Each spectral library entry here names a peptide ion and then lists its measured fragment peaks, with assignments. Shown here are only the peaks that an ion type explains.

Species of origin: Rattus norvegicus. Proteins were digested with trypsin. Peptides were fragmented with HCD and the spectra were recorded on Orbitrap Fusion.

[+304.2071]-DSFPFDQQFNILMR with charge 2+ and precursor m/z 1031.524
120.081 = 107 = immonium F
175.119 = 464 = y1
289.133 = 79 = y2-17
305.215 = 345 = cleaved tag
360.156 = 154 = int PFD
419.243 = 107 = y3
420.242 = 692 = b1
479.279 = 80 = a2
488.214 = 136 = int PFDQ
507.274 = 433 = b2
532.328 = 96 = y4
616.272 = 120 = int PFDQQ
626.347 = 420 = a3
629.345 = 97 = y5-17
636.332 = 138 = b3-18
646.371 = 96 = y5
654.342 = 605 = b3
793.439 = 83 = y6
898.464 = 105 = b5
921.496 = 82 = y7
1013.489 = 288 = b6
1049.556 = 999 = y8
1141.549 = 78 = b7
1164.582 = 121 = y9
1408.704 = 474 = y11
1555.776 = 84 = y12
1642.804 = 312 = y13
ID confidence: very high, 99%

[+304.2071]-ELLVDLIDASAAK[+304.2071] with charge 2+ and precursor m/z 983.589
229.118 = 76 = int DL
305.215 = 370 = cleaved tag
328.187 = 61 = int LVD
406.262 = 208 = a1
434.257 = 999 = b1
451.320 = 969 = y1
519.346 = 145 = a2
522.357 = 492 = y2
547.341 = 816 = b2
593.394 = 259 = y3
632.430 = 128 = a3
660.425 = 761 = b3
680.426 = 312 = y4
731.497 = 51 = a4
751.463 = 422 = y5
759.493 = 364 = b4
866.490 = 319 = y6
874.520 = 642 = b5
975.085 = 81 = precursor-17^2+
979.574 = 135 = y7
980.576 = 140 = y7 isotope
987.604 = 272 = b6
988.607 = 334 = b6 isotope
1092.659 = 110 = y8
1100.688 = 103 = b7
1101.693 = 136 = b7 isotope
1207.682 = 118 = y9
1208.687 = 119 = y9 isotope
1215.713 = 129 = b8
ID confidence: very high, 99%